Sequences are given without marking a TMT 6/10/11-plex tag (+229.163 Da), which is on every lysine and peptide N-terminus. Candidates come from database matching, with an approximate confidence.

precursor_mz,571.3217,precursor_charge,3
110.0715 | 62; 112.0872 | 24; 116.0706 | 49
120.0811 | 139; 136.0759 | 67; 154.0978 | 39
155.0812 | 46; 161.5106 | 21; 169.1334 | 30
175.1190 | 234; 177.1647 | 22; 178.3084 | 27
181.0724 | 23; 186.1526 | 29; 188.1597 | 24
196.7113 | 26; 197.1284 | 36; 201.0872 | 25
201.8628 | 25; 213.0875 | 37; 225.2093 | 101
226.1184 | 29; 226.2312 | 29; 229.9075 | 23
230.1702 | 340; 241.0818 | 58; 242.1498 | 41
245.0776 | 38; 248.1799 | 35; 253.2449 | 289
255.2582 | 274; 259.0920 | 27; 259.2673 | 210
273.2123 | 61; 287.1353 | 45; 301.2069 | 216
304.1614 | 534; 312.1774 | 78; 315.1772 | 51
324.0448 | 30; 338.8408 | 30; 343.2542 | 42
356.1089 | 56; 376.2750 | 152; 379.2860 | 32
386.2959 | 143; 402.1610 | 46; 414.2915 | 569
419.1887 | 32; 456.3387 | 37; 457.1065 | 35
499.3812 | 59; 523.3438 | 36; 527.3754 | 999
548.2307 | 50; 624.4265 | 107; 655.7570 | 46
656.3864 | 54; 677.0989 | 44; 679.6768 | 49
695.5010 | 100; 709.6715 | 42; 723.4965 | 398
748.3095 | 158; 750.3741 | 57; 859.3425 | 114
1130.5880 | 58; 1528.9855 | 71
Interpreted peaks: 112.0872 [immonium R-NH3]; 169.1334 [int. PV-CO]; 175.1190 [y1]; 197.1284 [int. PV]; 201.0872 [int. AE]; 230.1702 [tag ion]; 241.0818 [int. EE-H2O]; 242.1498 [int. LQ]; 245.0776 [int. ED]; 259.0920 [int. EE]; 273.2123 [a1]; 287.1353 [y2-NH3]; 301.2069 [b1]; 304.1614 [y2]; 386.2959 [a2]; 402.1610 [y3-NH3]; 414.2915 [b2]; 419.1887 [y3]; 499.3812 [a3]; 527.3754 [b3]; 548.2307 [y4]; 624.4265 [b4]; 695.5010 [a5]; 723.4965 [b5]; 748.3095 [y6]; 859.3425 [y7-NH3]
Putative peptide: AILPVLQAEEDER
Confidence: 0.99
PTMs: only the fixed ones
Precursor mass error: +4.5 ppm
Intensity explained: 63%
Backbone bonds with an ion: 10 of 12
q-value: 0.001
Species: Pisum sativum

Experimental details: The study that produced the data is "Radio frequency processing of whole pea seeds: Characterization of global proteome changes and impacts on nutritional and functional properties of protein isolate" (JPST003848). Sampled organism(s): Lathyrus oleraceus subsp. oleraceus. Conditions of this sample: material: seed protein isolate. Digestion protease: trypsin. Mass spectrometer used: Q Exactive.